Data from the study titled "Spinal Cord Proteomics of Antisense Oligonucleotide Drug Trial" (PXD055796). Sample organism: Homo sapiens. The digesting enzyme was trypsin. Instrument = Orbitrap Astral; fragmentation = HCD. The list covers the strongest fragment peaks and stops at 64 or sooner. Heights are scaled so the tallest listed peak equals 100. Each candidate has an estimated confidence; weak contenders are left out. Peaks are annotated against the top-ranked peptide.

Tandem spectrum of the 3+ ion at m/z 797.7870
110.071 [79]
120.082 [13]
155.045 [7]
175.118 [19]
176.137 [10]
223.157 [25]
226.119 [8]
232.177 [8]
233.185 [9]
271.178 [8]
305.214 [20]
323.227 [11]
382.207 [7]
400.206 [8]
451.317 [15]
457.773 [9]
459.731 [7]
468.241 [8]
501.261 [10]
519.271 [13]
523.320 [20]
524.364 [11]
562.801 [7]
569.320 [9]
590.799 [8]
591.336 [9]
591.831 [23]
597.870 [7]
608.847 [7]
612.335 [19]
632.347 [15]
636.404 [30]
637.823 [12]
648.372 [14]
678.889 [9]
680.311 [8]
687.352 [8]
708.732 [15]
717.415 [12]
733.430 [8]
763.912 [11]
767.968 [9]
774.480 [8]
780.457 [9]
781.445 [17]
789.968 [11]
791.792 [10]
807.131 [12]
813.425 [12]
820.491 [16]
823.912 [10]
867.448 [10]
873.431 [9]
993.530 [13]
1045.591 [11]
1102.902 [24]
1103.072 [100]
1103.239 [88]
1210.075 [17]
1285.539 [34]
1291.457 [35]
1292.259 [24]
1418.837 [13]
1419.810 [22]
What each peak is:
110.07  imm. H
636.40  b3
591.83  b8 2+
305.21  cleaved tag
523.32  b2
781.45  b12-NH3 2+
820.49  b5
632.35  internal PVGQHI
648.37  b9 2+
120.08  imm. F
519.27  internal PVGQH
813.43  y7
789.97  b12 2+
1045.59  b7
791.79  parent-H2O 3+
733.43  b11 2+
382.21  internal PVGQ
Call: [+304.2071]-FALPSPQHILGLPVGQHIY
Reliability: moderate